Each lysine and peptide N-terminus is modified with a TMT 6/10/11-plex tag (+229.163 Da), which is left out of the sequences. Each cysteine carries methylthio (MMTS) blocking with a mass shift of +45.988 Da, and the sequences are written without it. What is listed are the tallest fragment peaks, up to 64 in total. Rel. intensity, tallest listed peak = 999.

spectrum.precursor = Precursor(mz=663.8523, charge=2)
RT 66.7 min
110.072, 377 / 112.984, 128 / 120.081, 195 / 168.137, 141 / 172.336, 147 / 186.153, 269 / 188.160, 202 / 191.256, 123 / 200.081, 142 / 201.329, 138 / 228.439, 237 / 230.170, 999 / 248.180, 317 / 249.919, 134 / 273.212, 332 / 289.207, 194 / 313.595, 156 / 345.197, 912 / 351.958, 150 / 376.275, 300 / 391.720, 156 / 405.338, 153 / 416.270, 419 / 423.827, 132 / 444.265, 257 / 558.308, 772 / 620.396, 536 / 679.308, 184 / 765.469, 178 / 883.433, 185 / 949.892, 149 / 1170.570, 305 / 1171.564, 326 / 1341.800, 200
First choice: DVNCPFK
Est. probability: 0.90
Mass error: +1.7 ppm
Bond coverage: 5 of 6
Precursor neutral mass: 1325.690 Da
Residues the ladder does not order: P5-F6
Fragment ions: 376.275 = y1, 620.396 = y3, 883.433 = y5, 345.197 = b1, 444.265 = b2, 558.308 = b3, 416.270 = a2, 120.081 = immonium F, 230.170 = cleaved tag

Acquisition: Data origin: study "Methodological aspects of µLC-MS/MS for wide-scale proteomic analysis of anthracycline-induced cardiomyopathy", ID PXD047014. The sample was prepared from Oryctolagus cuniculus. The sample: strain: New Zealand White; material: left ventricular myocardium; tmt channels: daunorubicin-treated and saline control, 3 animals each. Peptides were produced with trypsin as the protease. The measurements used Q Exactive as the mass spectrometer and HCD for fragmentation.